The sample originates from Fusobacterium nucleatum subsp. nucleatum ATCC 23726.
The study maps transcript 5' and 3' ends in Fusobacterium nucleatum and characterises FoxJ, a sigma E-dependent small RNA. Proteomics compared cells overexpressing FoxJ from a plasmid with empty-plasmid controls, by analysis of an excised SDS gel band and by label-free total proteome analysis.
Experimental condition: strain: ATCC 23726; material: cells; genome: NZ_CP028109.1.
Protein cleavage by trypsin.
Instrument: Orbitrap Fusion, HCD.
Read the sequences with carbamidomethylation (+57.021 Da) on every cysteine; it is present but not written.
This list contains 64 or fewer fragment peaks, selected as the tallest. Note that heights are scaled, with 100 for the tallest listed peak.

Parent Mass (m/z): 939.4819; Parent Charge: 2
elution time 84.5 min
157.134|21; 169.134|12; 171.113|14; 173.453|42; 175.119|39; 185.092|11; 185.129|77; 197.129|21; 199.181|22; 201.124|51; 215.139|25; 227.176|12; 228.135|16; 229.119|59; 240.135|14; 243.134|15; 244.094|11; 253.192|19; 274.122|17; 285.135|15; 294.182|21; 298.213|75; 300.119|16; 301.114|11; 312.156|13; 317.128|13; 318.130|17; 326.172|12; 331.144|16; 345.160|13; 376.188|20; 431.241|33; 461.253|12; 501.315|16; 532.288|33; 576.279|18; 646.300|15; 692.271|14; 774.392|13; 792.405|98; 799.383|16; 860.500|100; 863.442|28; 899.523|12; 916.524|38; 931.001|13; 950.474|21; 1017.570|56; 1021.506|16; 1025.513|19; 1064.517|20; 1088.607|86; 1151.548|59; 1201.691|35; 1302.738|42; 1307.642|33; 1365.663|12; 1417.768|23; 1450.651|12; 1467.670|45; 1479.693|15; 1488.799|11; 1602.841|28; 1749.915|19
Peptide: LAIICGVSNSAPYTHFK (secure, 99%)
Modified residues: only the fixed ones
Formula: C85H132N22O24S
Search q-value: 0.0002
Organism: Fusobacterium nucleatum
Neutral mass: 1876.949 Da
Order not shown by the fragments: L1-A2, G6-V7, P12-Y13, F16-K17
Interpreted peaks: 294.182 y2, 431.241 y3, 532.288 y4, 792.405 y6, 863.442 y7, 950.474 y8, 1064.517 y9, 1151.548 y10, 576.279 y10++, 1307.642 y12, 1467.670 y13, 185.129 b2, 298.213 b3, 774.392 y6-H2O, 1450.651 y13-NH3, 157.134 a2, 317.128 internal CGV, 331.144 internal ICG, 646.300 internal PYTHF